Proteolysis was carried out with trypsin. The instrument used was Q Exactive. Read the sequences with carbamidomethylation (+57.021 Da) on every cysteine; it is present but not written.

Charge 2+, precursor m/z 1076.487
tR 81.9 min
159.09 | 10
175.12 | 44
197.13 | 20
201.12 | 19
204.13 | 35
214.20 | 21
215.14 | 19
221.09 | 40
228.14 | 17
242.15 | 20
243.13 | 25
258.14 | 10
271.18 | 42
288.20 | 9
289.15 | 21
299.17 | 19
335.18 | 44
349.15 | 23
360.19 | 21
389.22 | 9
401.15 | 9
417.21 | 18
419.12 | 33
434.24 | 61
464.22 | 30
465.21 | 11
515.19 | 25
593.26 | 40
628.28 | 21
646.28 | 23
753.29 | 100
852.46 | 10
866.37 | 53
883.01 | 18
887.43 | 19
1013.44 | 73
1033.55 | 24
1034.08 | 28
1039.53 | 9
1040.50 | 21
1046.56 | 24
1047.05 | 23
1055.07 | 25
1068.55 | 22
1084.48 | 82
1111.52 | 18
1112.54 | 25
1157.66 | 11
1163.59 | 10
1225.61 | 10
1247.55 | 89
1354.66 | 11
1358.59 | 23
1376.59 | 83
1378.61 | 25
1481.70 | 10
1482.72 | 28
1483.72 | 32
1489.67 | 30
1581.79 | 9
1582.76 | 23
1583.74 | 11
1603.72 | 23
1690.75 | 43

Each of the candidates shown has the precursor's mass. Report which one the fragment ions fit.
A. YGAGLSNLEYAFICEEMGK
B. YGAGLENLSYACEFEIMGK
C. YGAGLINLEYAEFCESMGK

A, peptide YGAGLSNLEYAFICEEMGK. For the b and y ions, the match counts are 15 for A, 8 for B and 5 for C.

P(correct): 99%
What each peak is:
ion	m/z
y2 +GK	204.13
y3 +M	335.18
y4 +E	464.22
y5 +E	593.26
y6 +C	753.29
y7 +I	866.37
y8 +F	1013.44
y9 +A	1084.48
y10 +Y	1247.55
y11 +E	1376.59
y12 +L	1489.67
y13 +N	1603.72
y14 +S	1690.75
b2 +YG	221.09
b4 +AG	349.15
y11-H2O	1358.59
b7-NH3	646.28
b9-H2O	887.43
LS internal	201.12
LE-CO internal	215.14
NL internal	228.14
AGL internal	242.15
LE internal	243.13
GLS internal	258.14
GAGL internal	299.17